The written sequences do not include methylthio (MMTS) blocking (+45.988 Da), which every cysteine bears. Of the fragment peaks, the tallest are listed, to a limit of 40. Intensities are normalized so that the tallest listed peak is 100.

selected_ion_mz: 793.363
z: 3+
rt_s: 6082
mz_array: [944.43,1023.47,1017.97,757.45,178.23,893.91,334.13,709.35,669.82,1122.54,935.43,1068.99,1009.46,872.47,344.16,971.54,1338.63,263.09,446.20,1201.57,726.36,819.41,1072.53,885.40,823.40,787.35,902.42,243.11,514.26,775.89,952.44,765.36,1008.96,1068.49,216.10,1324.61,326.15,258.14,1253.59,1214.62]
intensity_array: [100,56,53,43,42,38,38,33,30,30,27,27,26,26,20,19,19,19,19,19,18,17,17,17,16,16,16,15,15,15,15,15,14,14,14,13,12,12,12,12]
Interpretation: AGNTFTCSVLHEGLHNHHTEK
Confidence in the match: very strong, 99%
Monoisotopic mass: 2377.0692 Da | Matched intensity: 60% | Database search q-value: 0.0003 | Observed mass: 2377.067 Da | Peptide ends: one end was not made by the enzyme
Peak identities:
ion	m/z
int. NT	216.10
b3	243.11
y2-H2O	258.14
b4-H2O	326.15
b4	344.16
y4	514.26
y11 2+	669.82
y12 2+	726.36
y6	765.36
y13 2+	775.89
precursor-H2O 3+	787.35
y14 2+	819.41
y7-NH3	885.40
y15 2+	893.91
y7	902.42
y16-H2O 2+	935.43
y16 2+	944.43
y17-H2O 2+	1008.96
y17-NH3 2+	1009.46
y17 2+	1017.97
y18 2+	1068.49
y18 2+ isotope	1068.99
y9	1072.53
y10	1201.57
y11	1338.63

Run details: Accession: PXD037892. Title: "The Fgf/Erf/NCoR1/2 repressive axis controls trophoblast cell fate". The biological source of the sample is Mus musculus. Recorded for this sample: strain: TSGFP trophoblast stem cell line; material: trophoblast stem cells; genotype: Tbl1x-3xFlag overexpression; treatment: PD0325901; dose: 3 µM; extract: anti-FLAG co-immunoprecipitation of nuclear extract, on-bead digest; method: Orbitrap Fusion Lumos. The protease here was trypsin. The spectra were recorded with HCD fragmentation.